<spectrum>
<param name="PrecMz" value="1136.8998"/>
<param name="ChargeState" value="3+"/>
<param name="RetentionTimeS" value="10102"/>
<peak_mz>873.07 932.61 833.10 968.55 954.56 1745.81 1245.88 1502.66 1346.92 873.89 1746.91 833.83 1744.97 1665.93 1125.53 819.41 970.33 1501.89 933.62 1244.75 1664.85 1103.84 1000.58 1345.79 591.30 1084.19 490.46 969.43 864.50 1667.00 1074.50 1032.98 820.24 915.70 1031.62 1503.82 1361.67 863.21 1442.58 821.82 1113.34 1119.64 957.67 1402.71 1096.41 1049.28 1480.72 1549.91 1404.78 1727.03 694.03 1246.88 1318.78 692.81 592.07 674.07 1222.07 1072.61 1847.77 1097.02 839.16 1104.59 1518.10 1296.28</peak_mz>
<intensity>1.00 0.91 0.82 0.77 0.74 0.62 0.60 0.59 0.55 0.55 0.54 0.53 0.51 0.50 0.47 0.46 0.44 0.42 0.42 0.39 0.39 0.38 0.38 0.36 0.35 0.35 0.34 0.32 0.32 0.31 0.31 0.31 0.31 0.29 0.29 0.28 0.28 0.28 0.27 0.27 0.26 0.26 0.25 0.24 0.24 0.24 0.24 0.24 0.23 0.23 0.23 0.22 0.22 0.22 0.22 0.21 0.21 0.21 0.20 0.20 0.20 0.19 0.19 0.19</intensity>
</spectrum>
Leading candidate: (tmt)-QDSNFFYLTGVNEPDC(cam)W(kyn)AVLDLTNK(tmt) (85%) / anything else (15%)
Modifications: a TMT 6/10/11-plex tag on the N-terminus, carbamidomethylation on C16, oxidation to kynurenine on W17 and a TMT 6/10/11-plex tag on K25 | Chemical formula: C147[13C]8H232N34[15N]2O48S | Calculated monoisotopic mass: 3407.6750 Da | Precursor error: +0.8 ppm | Bonds covered: 11 of 24 | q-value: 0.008 | Measured neutral mass: 3407.678 Da
Annotated peaks: 490.46 y2; 591.30 y3; 819.41 y5; 932.61 y6; 1031.62 y7; 1664.85 y12; 833.10 y12^2; 954.56 y14^2; 1032.98 y16^2; 968.55 b6; 1244.75 b8; 1345.79 b9; 1402.71 b10; 1501.89 b11; 1744.97 b13; 873.07 b13^2; 915.70 y6-NH3; 1549.91 y11-H2O; 820.24 y5 iso1; 933.62 y6 iso1; 969.43 b6 iso1; 1745.81 b13 iso1

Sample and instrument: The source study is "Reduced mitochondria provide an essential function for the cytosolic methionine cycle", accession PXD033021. The sample material stems from Paratrimastix pyriformis. Recorded for this sample: material: cells; tmt channels: differential centrifugation subcellular fractions (LOPIT). The digest was prepared with trypsin. The peptide ions were fragmented by CID; the mass spectrometer was Orbitrap Fusion. Low-resolution MS/MS; allow 0.5 m/z on fragment masses.